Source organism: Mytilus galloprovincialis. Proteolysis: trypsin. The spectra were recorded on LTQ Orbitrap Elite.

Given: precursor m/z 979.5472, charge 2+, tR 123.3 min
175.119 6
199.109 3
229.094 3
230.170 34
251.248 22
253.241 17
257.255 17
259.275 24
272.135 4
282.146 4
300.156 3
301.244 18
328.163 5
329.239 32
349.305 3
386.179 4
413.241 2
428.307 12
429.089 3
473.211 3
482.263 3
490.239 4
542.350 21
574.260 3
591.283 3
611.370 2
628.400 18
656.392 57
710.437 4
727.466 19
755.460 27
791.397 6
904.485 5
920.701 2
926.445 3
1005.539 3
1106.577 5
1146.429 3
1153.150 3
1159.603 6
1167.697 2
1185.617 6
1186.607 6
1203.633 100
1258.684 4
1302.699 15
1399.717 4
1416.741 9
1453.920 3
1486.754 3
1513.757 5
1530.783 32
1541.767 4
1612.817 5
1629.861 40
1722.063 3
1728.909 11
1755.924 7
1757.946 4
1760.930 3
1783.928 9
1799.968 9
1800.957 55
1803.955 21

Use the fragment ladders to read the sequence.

The precursor has m/z 979.5472 and charge 2+, which gives a neutral mass of 1957.080 Da.

With water plus a proton (19.018) as the starting point, the y ladder from the C-terminus reads:
y1 175.119: +156.101 = R
y? 490.239: +315.120 = a gap (could be E + W, in either order)
y? 591.283: +101.044 = T
y? 791.397: +200.114 = a gap (could be L/I + S, or T + V, in either order)
y? 904.485: +113.088 = L/I
y? 1005.539: +101.054 = T
y? 1106.577: +101.038 = T
y? 1203.633: +97.056 = P
y? 1302.699: +99.066 = V
y? 1416.741: +114.042 = N
y? 1530.783: +114.042 = N
y? 1629.861: +99.078 = V
Delta mass, final y ion to intact peptide (MH+): 328.23 = V with the terminal +229.16

Beginning at a proton (1.007), read the b ions from the N-terminus:
b1 329.239: +328.232 = V with the terminal +229.16
b2 428.307: +99.068 = V
b3 542.350: +114.043 = N
b4 656.392: +114.042 = N
b5 755.460: +99.068 = V
b? 1167.697: +412.237 = a gap (residues unknown)

Together the steps give (tmt)-VVNNVPTTL[200.114]T[315.120]R, with each open stretch written as its mass. Any L could be I.

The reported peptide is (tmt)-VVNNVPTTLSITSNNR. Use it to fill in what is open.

The gap of 200.114 is SI, calculated 200.116.
The gap of 315.120 is SNN, calculated 315.118.
Calculated mass 1957.080 Da; observed 1957.080 Da.

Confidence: very strong, 99%
Ions assigned: 175.119 is y1 | 199.109 is internal PT | 229.094 is internal NN | 230.170 is intact tag | 272.135 is y2-17 | 282.146 is internal PTT-18 | 300.156 is internal PTT | 301.244 is a1 | 328.163 is internal VNN | 329.239 is b1 | 386.179 is y3-17 | 413.241 is internal PTTL | 428.307 is b2 | 473.211 is y4-17 | 490.239 is y4 | 542.350 is b3 | 574.260 is y5-17 | 591.283 is y5 | 628.400 is a4 | 656.392 is b4 | 727.466 is a5 | 755.460 is b5 | 791.397 is y7 | 904.485 is y8 | 1005.539 is y9 | 1106.577 is y10 | 1167.697 is b9 | 1185.617 is y11-18 | 1186.607 is y11-17 | 1203.633 is y11 | 1302.699 is y12 | 1399.717 is y13-17 | 1416.741 is y13 | 1513.757 is y14-17 | 1530.783 is y14 | 1612.817 is y15-17 | 1629.861 is y15